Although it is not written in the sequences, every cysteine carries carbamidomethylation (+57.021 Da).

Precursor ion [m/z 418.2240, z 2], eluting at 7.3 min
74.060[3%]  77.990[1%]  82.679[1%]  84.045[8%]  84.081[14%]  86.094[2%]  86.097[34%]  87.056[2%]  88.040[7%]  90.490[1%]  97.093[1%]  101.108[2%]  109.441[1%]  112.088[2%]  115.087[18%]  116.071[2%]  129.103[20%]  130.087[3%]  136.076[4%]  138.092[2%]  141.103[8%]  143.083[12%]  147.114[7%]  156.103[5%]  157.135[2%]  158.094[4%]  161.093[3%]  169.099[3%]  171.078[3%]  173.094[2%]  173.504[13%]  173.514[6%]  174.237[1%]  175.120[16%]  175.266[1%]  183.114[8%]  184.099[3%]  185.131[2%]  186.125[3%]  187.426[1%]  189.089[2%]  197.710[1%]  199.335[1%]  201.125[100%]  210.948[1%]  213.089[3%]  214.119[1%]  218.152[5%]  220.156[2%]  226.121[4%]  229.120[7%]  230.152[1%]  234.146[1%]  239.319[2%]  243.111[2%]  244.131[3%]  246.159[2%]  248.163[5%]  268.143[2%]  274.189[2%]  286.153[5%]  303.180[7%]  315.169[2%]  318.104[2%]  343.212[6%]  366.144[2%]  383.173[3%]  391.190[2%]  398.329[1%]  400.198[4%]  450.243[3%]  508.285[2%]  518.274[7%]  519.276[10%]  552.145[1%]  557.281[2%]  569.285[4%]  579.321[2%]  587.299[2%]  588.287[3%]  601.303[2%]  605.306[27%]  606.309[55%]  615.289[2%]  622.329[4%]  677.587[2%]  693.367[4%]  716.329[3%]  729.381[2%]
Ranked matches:
  AAATAAMTK (confidence 0.99)
Mods: none
Chemical formula: C34H62N10O12S
Calculated monoisotopic mass: 834.4269 Da
Error: +7.8 ppm
Backbone bonds with an ion: 6 of 8
Taxon: Saccharomyces cerevisiae
Precursor neutral mass: 834.433 Da
Residues the ladder does not order: A6-M7
Peak identities: 147.114: y1, 248.163: y2, 450.243: y4, 622.329: y6, 693.367: y7, 143.083: b2, 214.119: b3, 315.169: b4, 588.287: b7, 129.103: y1-H2O, 130.087: y1-NH3, 230.152: y2-H2O, 605.306: y6-NH3, 115.087: a2, 186.125: a3, 74.060: imm. T, 84.081: imm. K-NH3, 101.108: imm. K

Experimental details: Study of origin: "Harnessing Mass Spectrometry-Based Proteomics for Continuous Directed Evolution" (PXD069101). Material from Saccharomyces cerevisiae was analysed. Recorded for this sample: method: nano C18 LC, Orbitrap Fusion DDA, label-free. Peptides were generated by digestion with trypsin. Acquired with HCD fragmentation.